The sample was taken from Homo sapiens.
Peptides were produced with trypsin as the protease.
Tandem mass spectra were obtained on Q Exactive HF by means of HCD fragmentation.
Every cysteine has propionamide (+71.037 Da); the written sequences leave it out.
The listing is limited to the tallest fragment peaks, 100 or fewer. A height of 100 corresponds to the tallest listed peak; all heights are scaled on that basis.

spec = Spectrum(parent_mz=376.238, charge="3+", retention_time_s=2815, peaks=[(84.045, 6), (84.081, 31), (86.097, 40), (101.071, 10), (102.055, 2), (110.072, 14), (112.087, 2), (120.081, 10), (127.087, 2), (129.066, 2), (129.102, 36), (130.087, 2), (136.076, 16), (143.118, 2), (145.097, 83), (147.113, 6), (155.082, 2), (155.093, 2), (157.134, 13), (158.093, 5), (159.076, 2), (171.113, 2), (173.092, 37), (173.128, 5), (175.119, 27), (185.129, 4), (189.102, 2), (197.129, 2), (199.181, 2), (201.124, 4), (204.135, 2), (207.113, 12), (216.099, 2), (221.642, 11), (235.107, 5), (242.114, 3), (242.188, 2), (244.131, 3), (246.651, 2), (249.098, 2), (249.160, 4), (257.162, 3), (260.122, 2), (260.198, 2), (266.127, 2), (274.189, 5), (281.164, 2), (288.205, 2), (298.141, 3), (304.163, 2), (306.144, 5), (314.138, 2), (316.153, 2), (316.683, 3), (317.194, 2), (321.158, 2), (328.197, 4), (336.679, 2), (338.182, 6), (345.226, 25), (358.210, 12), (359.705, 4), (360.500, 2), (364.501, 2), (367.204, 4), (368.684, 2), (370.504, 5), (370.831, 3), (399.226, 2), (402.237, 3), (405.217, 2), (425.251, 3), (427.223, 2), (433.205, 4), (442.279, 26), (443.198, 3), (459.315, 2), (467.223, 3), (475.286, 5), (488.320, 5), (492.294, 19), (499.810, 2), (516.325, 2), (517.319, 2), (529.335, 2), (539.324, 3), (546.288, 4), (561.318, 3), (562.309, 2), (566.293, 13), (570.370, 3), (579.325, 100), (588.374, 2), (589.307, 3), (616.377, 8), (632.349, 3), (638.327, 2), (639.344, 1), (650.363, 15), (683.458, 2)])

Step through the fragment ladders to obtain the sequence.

The precursor ion at m/z 376.238 carries charge 3+, so its neutral mass is 1125.692 Da.

y series, C-terminal end first, starting from the mass of water plus a proton (19.018):
y1 175.119: +156.101 = R
y2 288.205: +113.086 = L/I
y3 345.226: +57.021 = G
y4 442.279: +97.053 = P
y5 570.370: +128.091 = K
y6 683.458: +113.088 = L/I
Beyond the last y ion, up to the whole peptide (MH+): 443.24 = a gap (residues unknown)

The steps fix [gap 443.24]LKPGLR, where a mass stands for residues that they leave open. L stands for leucine or isoleucine, which have the same mass.

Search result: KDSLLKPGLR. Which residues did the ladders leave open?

KDSL accounts for the 443.24 gap (calc. 443.238).
The peptide's calculated mass is 1125.687 Da.

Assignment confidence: 0.99
Peaks accounted for:
mz,ion
86.10,imm. L/I
84.08,imm. K-17
175.12,y1
442.28,y4
345.23,y3
221.64,y4^2
158.09,y1-17
328.20,y3-17
570.37,y5
425.25,y4-17
298.14,int. DSL-18
244.13,b2
539.32,b5-18
427.22,b4-17
316.15,int. DSL
112.09,imm. R-17
683.46,y6
288.21,y2
314.14,b3-17
499.81,y9^2